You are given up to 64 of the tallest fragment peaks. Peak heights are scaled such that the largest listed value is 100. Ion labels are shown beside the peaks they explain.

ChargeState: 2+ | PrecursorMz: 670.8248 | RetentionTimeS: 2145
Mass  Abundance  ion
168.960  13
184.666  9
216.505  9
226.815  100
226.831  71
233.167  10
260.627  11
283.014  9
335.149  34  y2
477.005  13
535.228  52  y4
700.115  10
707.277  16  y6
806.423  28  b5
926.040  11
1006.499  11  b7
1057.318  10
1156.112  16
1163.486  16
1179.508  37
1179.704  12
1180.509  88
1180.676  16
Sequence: (+304.21)-SLEGDAEC(+57.02)R, 0.90
Chemical formula: C47[13C]7H90N14[15N]2O21S
Theoretical neutral mass: 1339.6363 Da
Precursor mass error: -0.9 ppm
Order not shown by the fragments: S1-E3, G4-D5, A6-E7, C8-R9

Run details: For digestion, trypsin was used. The instrument was Orbitrap Fusion Lumos.